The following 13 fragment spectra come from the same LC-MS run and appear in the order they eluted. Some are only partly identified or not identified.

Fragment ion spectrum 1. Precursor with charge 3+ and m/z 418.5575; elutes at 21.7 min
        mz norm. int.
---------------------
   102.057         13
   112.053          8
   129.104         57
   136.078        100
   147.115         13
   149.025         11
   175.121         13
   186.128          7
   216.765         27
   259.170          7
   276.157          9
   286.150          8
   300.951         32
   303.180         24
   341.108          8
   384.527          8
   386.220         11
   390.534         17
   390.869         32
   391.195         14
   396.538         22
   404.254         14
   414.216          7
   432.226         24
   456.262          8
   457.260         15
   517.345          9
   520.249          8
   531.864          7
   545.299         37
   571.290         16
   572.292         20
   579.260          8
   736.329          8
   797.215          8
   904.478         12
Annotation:
mz,ion
147.115,y1
276.157,y2
404.254,y3
517.345,y4
259.170,y4++
904.478,y7
545.299,y9++
736.329,b6
129.104,y1-H2O
102.057,E immonium
136.078,Y immonium
Top candidate: YGKEEEIKEK picked at isotope +1 - confident, 99%
Monoisotopic mass: 1251.6347 Da; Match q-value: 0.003; Organism: Carnobacterium maltaromaticum; Neutral mass: 1252.651 Da (M+1 peak)

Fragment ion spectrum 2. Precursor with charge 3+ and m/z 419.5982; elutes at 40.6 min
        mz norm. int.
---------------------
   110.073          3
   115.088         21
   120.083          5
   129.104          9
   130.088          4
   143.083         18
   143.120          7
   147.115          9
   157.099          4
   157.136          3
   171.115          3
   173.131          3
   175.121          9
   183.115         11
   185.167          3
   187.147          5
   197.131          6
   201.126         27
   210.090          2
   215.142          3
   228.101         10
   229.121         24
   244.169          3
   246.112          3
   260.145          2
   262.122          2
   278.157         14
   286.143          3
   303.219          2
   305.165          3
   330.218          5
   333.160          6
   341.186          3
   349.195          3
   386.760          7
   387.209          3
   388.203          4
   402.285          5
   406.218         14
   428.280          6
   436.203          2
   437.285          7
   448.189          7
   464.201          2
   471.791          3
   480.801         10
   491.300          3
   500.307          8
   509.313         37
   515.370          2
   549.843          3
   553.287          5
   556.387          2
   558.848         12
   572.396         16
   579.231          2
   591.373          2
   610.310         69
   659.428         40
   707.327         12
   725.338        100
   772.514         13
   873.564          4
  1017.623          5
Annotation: none
Top candidate: unidentified
Neutral mass: 1255.773 Da

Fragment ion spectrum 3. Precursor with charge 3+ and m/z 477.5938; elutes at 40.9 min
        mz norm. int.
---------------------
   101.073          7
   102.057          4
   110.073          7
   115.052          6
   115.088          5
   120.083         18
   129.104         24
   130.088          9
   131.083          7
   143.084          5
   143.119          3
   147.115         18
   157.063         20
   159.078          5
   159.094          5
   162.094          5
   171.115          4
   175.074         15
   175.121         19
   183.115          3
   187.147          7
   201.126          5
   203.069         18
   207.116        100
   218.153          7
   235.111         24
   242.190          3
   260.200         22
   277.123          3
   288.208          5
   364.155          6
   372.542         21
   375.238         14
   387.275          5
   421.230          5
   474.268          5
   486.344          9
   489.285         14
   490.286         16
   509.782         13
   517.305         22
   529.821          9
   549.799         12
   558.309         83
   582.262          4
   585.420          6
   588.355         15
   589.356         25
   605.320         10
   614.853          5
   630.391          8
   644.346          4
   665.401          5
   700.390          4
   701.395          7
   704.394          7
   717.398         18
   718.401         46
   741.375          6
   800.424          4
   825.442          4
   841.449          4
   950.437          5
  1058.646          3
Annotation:
mz,ion
175.121,y1
375.238,y3
644.346,y6
474.268,y8++
509.782,y9++
558.309,y10++
372.542,y10+++
614.853,y11++
203.069,b2
549.799,y10-NH3++
175.074,a2
120.083,F immonium
Top candidate: SDIPAFRPGDTVR - probable, 90%
Monoisotopic mass: 1429.7314 Da; Neutral mass: 1429.760 Da

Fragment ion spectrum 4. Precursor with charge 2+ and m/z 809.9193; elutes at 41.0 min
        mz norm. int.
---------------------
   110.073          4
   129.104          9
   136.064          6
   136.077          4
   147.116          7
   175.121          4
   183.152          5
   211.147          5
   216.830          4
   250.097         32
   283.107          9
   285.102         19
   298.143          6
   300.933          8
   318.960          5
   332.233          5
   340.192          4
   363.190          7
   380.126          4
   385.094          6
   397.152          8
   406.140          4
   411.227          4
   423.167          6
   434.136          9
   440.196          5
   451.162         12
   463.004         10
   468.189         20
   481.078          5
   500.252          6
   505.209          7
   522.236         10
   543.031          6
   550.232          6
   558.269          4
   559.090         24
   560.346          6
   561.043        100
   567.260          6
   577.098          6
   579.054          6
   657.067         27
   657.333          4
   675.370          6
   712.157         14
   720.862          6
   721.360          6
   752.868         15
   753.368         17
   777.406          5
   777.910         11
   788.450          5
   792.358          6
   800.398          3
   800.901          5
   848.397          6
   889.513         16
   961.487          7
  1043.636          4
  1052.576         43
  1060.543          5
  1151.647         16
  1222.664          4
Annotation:
mz,ion
147.116,y1
332.233,y3
560.346,y5
675.370,y6
889.513,y8
1052.576,y9
1151.647,y10
283.107,b3
397.152,b4
468.189,b5
567.260,b6
129.104,y1-H2O
380.126,b4-NH3
451.162,b5-NH3
550.232,b6-NH3
440.196,a5
136.077,Y immonium
Top candidate: N[Ammonia-loss]GQNAVYTIDIDGKK - possible, 40% or NGQ[Ammonia-loss]NAVYTIDIDGKK - unlikely, 20% or NGQN[Ammonia-loss]AVYTIDIDGKK - unlikely, 15% or other - unlikely, 25%
Neutral mass: 1617.824 Da

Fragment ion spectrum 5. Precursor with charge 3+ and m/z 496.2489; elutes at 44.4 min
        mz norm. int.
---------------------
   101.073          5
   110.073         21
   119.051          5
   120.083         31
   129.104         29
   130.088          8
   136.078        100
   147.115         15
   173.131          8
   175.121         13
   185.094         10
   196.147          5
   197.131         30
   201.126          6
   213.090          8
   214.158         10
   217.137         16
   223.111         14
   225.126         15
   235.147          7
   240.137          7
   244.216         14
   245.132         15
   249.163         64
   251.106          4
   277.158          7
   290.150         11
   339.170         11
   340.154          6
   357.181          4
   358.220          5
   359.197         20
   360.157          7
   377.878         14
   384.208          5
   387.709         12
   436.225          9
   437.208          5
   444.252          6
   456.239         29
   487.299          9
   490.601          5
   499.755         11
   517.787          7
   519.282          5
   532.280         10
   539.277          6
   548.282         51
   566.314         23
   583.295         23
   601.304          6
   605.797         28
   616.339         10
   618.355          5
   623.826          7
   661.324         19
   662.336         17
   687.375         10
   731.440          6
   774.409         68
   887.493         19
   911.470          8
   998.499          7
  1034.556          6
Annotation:
mz,ion
175.121,y1
290.150,y2
532.280,y4
661.324,y5
774.409,y6
387.709,y6++
911.470,y7
456.239,y7++
998.499,y8
499.755,y8++
548.282,y9++
605.797,y10++
662.336,y11++
277.158,b2
539.277,y9-H2O++
249.163,a2
185.094,internal PS
213.090,internal DP
110.073,H immonium
136.078,Y immonium
Top candidate: YIDPSHLELEDR - confident, 99%
Monoisotopic mass: 1485.7100 Da; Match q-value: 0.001; Organism: Carnobacterium maltaromaticum; Neutral mass: 1485.725 Da; Specificity: one end was not made by the enzyme

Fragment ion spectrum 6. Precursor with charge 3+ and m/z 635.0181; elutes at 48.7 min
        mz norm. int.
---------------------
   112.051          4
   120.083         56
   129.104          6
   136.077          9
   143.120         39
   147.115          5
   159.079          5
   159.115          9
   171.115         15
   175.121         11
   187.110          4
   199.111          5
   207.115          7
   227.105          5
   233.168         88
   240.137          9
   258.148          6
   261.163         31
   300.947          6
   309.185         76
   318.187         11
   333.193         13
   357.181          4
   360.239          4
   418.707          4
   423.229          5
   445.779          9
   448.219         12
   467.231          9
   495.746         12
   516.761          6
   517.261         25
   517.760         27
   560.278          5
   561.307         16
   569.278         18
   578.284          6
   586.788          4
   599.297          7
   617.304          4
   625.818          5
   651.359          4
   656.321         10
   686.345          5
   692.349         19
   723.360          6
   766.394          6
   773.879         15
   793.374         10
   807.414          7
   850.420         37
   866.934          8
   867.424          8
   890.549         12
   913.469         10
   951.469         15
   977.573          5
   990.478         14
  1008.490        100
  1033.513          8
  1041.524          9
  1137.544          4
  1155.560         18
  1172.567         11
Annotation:
mz,ion
147.115,y1
890.549,y8
445.779,y8++
977.573,y9
599.297,b5
656.321,b6
129.104,y1-H2O
418.707,b8-H2O++
136.077,Y immonium
Top candidate: DRQQAGPTASPSGLYLLK picked at isotope +1 - likely, 65% or other - unlikely, 35%
Neutral mass: 1902.032 Da (M+1 peak)

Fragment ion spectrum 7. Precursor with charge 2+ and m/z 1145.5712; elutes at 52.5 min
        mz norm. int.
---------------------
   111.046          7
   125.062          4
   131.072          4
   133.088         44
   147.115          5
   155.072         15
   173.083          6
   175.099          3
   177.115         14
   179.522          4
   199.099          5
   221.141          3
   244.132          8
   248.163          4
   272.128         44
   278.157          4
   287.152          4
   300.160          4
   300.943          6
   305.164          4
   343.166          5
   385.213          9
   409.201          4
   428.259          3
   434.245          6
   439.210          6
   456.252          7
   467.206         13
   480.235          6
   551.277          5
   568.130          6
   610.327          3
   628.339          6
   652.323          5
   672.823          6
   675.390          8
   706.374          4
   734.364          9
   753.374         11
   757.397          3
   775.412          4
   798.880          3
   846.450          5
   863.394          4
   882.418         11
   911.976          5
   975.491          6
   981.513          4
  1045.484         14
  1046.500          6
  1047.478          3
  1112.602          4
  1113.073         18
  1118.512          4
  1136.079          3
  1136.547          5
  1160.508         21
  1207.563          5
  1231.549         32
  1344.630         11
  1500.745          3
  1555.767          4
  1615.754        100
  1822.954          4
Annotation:
mz,ion
147.115,y1
248.163,y2
434.245,y3
467.206,b5
734.364,b8
439.210,a5
706.374,a8
Top candidate: ANSGHPGLPM[Oxidation]GAAPMAYTLWTK picked at isotope +3 - unlikely, 20% or ANSGHPGLPMGAAPM[Oxidation]AYTLWTK picked at isotope +3 - unlikely, 15% or other - likely, 65%
Neutral mass: 2289.128 Da (M+3 peak)

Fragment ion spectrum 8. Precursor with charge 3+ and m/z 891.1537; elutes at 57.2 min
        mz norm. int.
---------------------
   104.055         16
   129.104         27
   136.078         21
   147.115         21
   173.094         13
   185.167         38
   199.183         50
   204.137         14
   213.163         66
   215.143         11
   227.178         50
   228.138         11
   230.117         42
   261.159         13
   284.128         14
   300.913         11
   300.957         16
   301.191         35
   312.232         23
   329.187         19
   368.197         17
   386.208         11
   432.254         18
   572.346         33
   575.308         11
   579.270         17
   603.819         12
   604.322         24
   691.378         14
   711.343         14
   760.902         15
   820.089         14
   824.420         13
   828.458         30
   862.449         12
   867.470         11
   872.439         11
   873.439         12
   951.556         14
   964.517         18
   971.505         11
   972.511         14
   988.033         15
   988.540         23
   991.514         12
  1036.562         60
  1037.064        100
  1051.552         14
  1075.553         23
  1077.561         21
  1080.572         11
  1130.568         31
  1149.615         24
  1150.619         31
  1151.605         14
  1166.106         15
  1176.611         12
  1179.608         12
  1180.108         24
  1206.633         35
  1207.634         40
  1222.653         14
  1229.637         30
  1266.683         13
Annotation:
mz,ion
147.115,y1
204.137,y2
711.343,y6
824.420,y7
1151.605,y10
972.511,y17++
1130.568,y20++
1180.108,y21++
1229.637,y22++
820.089,y22+++
213.163,b2
312.232,b3
867.470,b16++
129.104,y1-H2O
185.167,a2
329.187,internal INT
136.078,Y immonium
Top candidate: VLVVSDNHGDRDVLVDLINTYEGK picked at isotope +1 - probable, 90%
Monoisotopic mass: 2669.3661 Da; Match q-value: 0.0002; Organism: Carnobacterium maltaromaticum; Neutral mass: 2670.439 Da (M+1 peak)

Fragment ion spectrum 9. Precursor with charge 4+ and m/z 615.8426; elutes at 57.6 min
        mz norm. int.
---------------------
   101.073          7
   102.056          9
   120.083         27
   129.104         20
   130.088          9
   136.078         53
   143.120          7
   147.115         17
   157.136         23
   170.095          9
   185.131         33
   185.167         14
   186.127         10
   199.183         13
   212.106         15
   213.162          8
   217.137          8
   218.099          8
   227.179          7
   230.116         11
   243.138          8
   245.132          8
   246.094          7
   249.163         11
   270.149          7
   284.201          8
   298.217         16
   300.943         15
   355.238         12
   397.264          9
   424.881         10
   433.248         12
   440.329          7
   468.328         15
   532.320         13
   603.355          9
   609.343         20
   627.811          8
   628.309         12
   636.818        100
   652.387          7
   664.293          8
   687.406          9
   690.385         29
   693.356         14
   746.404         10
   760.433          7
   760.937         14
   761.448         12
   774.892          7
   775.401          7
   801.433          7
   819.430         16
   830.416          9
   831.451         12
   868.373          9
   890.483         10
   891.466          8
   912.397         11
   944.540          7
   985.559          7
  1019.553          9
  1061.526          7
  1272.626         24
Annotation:
mz,ion
147.115,y1
397.264,y3
609.343,y5
746.404,y6
1061.526,y8
1272.626,y10
636.818,y10++
424.881,y10+++
693.356,y11++
774.892,y12++
185.131,b2
298.217,b3
468.328,b5
129.104,y1-H2O
130.088,y1-NH3
627.811,y10-H2O++
628.309,y10-NH3++
830.416,y13-NH3++
157.136,a2
440.329,a5
199.183,internal IL-CO
212.106,internal PN
227.179,internal IL
230.116,internal TQ
284.201,internal ILG
355.238,internal AILG
664.293,internal PNWEH
101.073,Q immonium
102.056,E immonium
136.078,Y immonium
Top candidate: IAILGLTTQYIPNWEHPDHIK picked at isotope +1 - probable, 90%
Monoisotopic mass: 2458.3009 Da; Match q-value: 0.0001; Organism: Carnobacterium maltaromaticum; Neutral mass: 2459.341 Da (M+1 peak)

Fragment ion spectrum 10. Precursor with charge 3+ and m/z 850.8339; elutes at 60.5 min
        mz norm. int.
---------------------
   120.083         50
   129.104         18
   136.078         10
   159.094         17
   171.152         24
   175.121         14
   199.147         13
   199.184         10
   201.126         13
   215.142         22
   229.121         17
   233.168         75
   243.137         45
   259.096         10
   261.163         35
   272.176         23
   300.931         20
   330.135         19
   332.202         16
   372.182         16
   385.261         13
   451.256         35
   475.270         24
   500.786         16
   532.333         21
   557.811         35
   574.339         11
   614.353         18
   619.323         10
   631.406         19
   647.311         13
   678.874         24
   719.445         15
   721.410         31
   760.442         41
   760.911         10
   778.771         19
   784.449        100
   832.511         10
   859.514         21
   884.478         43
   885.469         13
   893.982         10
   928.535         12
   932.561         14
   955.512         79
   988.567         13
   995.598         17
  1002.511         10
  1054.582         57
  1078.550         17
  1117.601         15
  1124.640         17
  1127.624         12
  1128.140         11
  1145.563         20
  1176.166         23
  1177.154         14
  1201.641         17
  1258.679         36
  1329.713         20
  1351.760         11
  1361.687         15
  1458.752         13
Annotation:
mz,ion
719.445,y7
832.511,y8
995.598,y9
1124.640,y10
1351.760,y12
1127.624,y21++
1176.166,y22++
784.449,y22+++
199.147,b2
129.104,y1-H2O
171.152,a2
136.078,Y immonium
Top candidate: VVPPATGIVHQVNIEYLATVVTTK picked at isotope +1 - possible, 60% or other - possible, 40%
Neutral mass: 2549.480 Da (M+1 peak)

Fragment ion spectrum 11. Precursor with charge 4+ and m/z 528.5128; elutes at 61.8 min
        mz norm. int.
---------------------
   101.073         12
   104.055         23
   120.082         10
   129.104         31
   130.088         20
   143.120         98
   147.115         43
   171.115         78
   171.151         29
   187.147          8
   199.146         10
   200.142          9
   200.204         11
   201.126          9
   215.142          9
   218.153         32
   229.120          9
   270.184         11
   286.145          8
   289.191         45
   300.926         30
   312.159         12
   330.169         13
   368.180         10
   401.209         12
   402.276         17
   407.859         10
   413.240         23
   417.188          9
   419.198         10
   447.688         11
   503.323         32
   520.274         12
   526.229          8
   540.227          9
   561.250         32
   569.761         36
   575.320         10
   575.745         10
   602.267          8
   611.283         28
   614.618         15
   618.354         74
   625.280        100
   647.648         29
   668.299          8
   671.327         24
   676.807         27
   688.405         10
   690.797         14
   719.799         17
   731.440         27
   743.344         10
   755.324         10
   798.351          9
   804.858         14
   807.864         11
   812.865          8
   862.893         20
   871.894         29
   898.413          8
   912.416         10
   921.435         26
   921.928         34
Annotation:
mz,ion
147.115,y1
218.153,y2
289.191,y3
402.276,y4
503.323,y5
618.354,y6
731.440,y7
871.894,y15++
921.435,y16++
171.115,b2
270.184,b3
129.104,y1-H2O
130.088,y1-NH3
200.142,y2-H2O
201.126,y2-NH3
862.893,y15-H2O++
912.416,y16-H2O++
143.120,a2
171.151,internal VV-CO
187.147,internal TL-CO
199.146,internal VV
215.142,internal TL
229.120,internal VE
312.159,internal IDT-H2O
330.169,internal IDT
401.209,internal DTLA
101.073,Q immonium
104.055,M immonium
921.928,y16++ 13C
Top candidate: VAVVEENDVQQMIDTLAAK + a calcium ion in place of two protons (+37.947 Da) (site open) - probable, 90%
Organism: Carnobacterium maltaromaticum; Neutral mass: 2110.022 Da

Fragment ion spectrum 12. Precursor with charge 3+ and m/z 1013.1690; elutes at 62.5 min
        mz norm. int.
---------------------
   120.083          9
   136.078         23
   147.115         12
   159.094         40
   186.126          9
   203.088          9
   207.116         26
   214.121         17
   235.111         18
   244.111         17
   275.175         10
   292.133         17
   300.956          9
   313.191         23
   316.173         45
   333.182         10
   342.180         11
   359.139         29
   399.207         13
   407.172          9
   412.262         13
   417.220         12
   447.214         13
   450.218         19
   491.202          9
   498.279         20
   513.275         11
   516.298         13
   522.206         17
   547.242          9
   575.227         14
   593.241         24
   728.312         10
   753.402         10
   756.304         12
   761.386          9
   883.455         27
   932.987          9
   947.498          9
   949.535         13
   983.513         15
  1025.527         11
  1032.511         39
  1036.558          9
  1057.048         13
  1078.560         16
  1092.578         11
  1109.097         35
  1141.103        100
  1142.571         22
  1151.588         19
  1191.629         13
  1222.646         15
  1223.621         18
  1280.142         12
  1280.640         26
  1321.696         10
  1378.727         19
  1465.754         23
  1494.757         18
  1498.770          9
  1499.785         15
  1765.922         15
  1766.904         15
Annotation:
mz,ion
147.115,y1
275.175,y2
883.455,y15++
932.987,y16++
983.513,y17++
1057.048,y18++
1092.578,y19++
1141.103,y20++
1280.142,y22++
235.111,b2
292.133,b3
593.241,b5
756.304,b6
1109.097,y20-CH4SO++
575.227,b5-H2O
207.116,a2
728.312,a6
359.139,internal GWD
417.220,internal PAFT
522.206,internal YGWD
120.083,F immonium
136.078,Y immonium
159.094,W immonium
1280.640,y22++ 13C
Top candidate: AYGWDYPAFTVPTAVAERFEETM[Oxidation]IQK picked at isotope +1 - probable, 85% or other - unlikely, 15%
Monoisotopic mass: 3035.4375 Da; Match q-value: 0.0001; Organism: Carnobacterium maltaromaticum; Neutral mass: 3036.485 Da (M+1 peak)

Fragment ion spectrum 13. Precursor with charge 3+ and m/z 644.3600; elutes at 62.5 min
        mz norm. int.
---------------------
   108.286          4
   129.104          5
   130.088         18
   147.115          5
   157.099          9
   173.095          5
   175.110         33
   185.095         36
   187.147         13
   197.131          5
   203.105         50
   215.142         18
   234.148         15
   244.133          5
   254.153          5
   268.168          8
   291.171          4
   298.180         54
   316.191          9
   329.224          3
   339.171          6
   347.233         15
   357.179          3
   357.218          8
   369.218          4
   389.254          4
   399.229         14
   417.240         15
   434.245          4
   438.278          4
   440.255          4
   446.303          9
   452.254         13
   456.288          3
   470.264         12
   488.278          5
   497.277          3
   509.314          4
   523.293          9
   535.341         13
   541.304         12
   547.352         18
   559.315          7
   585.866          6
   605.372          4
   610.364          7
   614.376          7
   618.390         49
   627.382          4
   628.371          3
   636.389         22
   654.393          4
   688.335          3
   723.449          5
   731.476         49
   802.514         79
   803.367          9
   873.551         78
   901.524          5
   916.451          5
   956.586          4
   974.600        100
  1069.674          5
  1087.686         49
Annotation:
mz,ion
147.115,y1
291.171,y3
688.335,y6
803.367,y7
916.451,y8
389.254,b3
901.524,b8
129.104,y1-H2O
130.088,y1-NH3
Top candidate: KLFPSLSQLLDAYYSGK picked at isotope +1 - possible, 55% or other - possible, 45%
Neutral mass: 1930.058 Da (M+1 peak)

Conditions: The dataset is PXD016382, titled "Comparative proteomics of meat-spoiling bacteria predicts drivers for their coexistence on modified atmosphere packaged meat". Conditions of this sample: material: bacterial cells; medium: meat simulation medium; time: exponential growth phase. Protease: trypsin. MS/MS on Q Exactive HF-X, fragmentation by HCD.